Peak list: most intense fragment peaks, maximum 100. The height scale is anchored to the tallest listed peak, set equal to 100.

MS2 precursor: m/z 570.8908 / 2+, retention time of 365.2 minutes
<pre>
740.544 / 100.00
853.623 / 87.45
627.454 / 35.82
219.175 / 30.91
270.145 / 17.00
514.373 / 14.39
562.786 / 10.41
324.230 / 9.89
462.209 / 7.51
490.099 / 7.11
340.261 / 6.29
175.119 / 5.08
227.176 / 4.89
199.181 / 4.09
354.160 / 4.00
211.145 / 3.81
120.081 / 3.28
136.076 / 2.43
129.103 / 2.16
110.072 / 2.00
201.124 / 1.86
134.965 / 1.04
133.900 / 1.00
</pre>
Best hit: SSLLLLLLLR, very high, 99%
Mods: none
Formula: C54H101N13O13
Calculated monoisotopic mass: 1139.7642 Da
Source protein: Uncharacterized protein (BN1205_027560, B6KRG4)
Residues: 807-816
Taxon: Toxoplasma gondii
Measured neutral mass: 1139.767 Da
Residues whose order the peaks leave open: S1-L3
Explained peaks: 740.544 -> y6, 853.623 -> y7, 627.454 -> y5, 270.145 -> b3-H2O, 514.373 -> y4, 340.261 -> int. LLL, 175.119 -> y1, 227.176 -> int. LL, 199.181 -> int. LL-CO, 201.124 -> int. SL

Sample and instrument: Species listed for the study: Homo sapiens and Toxoplasma gondii RH. Recorded for this sample: strain: RH AP2XII-1 mAID / AP2XI-2 mAID; material: infected human foreskin fibroblast cells; genotype: AP2XII-1 and AP2XI-2 conditional double knockdown (auxin-inducible degron); treatment: indole-3-acetic acid (AP2 depletion); time: 48 h; medium: DMEM with 10% fetal bovine serum. Proteins were cut into peptides with trypsin. Instrument of acquisition: Q Exactive HF.